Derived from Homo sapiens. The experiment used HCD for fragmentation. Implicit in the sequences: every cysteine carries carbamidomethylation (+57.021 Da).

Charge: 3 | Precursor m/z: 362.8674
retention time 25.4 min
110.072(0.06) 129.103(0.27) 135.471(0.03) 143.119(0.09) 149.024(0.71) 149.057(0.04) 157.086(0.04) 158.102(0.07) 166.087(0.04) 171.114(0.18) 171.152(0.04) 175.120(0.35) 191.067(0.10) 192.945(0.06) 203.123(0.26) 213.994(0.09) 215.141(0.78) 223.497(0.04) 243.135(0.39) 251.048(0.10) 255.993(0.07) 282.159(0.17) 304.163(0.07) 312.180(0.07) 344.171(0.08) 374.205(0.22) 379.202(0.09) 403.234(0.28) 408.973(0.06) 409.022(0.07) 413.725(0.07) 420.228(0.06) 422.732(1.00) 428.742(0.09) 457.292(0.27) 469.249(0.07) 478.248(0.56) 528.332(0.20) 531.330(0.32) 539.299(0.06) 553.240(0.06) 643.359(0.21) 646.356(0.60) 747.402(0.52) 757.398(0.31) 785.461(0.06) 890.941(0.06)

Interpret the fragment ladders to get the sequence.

Precursor at m/z 362.8674 and 3+, hence neutral mass 1085.580 Da.

Reading the y ions from the C-terminus, with water plus a proton (19.018) as the start:
y1 175.120: +156.102 = R
y2 304.163: +129.043 = E
y3 403.234: +99.071 = V
y4 531.330: +128.096 = K
y5 646.356: +115.026 = D
y6 747.402: +101.046 = T
Whole peptide (MH+) minus the last y ion: 339.19 = a stretch that the mass alone does not identify

Partial sequence: (339.19 Da)TDKVER.

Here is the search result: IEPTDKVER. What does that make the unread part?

The gap of 339.19 is IEP, calculated 339.179.
The peptide's calculated mass is 1085.572 Da.

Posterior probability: 0.99
Identified fragments: {"175.120": "y1", "215.141": "a2", "243.135": "b2", "282.159": "y7^3+", "304.163": "y2", "374.205": "y6^2+", "403.234": "y3", "413.725": "y7-18^2+", "422.732": "y7^2+", "478.248": "y8-18^2+", "531.330": "y4", "646.356": "y5", "747.402": "y6"}